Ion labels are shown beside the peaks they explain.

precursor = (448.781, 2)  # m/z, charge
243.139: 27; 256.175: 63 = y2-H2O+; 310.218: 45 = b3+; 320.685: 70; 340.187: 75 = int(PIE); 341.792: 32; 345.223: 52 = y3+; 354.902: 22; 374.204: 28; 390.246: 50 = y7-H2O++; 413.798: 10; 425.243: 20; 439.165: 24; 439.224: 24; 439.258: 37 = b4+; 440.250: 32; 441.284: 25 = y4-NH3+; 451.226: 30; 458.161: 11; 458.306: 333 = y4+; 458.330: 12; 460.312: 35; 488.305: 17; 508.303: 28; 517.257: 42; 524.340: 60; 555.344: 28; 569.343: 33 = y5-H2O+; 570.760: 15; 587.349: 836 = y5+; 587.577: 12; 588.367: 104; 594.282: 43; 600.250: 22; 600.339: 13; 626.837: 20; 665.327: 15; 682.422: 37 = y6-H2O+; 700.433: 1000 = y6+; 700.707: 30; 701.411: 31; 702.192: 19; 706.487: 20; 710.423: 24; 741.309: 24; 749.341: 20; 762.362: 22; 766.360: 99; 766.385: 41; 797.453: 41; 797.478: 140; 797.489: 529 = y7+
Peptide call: VPIEIAVR, 99%
Modifications: none; Intensity explained: 70%; Bonds covered: 5 of 7; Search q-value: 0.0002; Protein's organism: Caulobacter vibrioides; Measured neutral mass: 895.547 Da; Stretches of unproven order: A6-R8

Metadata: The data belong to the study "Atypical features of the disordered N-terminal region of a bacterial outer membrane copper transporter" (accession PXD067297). The sample originates from Caulobacter vibrioides NA1000. Sample conditions: strain: NA1000; medium: PYE. The protein sample was treated with trypsin for digestion. Instrument = timsTOF Pro.